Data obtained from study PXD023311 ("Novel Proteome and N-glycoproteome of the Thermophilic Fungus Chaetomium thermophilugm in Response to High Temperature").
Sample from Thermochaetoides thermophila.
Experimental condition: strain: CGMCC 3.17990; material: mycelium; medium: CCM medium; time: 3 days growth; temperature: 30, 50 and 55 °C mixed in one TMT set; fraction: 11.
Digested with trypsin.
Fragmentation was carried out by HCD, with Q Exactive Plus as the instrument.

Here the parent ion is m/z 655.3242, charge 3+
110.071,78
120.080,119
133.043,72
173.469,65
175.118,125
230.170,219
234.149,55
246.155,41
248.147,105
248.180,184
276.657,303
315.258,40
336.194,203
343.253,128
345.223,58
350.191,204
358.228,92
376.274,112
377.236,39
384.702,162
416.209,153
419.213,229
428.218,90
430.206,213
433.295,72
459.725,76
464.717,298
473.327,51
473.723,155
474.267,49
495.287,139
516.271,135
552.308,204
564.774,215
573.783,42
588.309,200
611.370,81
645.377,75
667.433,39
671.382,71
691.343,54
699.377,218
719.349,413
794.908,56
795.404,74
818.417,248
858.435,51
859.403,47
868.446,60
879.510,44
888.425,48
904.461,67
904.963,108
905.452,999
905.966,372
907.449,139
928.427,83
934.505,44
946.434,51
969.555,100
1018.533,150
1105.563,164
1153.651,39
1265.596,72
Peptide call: (tmt)-QHGFC(cam)SISVMNEVAR
Probability: 0.99
Other possibilities: n/a
Formula: C80[13C]4H135N24[15N]O25S2; Calculated monoisotopic mass: 1962.9607 Da; Mass error: -5.0 ppm; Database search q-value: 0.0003; Protein match: Uncharacterized protein (CTHT_0052320, G0SDM6); Neutral mass: 1962.951 Da; Residues whose order the peaks leave open: none
Identified fragments:
  110.07 immonium H
  120.08 immonium F
  133.04 immonium C(cam)
  175.12 y_1
  230.17 tag ion
  246.16 y_2
  248.15 b_2²⁺
  276.66 b_3²⁺
  345.22 y_3
  350.19 b_4²⁺
  358.23 b_1
  430.21 b_5²⁺
  464.72 b_6-H2O²⁺
  473.72 b_6²⁺
  474.27 y_4
  495.29 b_2
  552.31 b_3
  564.77 b_8-H2O²⁺
  573.78 b_8²⁺
  588.31 y_5
  671.38 a_4
  699.38 b_4
  719.35 y_6
  818.42 y_7
  859.40 b_5
  888.43 y_8-NH3
  905.45 y_8
  928.43 b_6-H2O
  946.43 b_6
  1018.53 y_9
  1105.56 y_10
  1265.60 y_11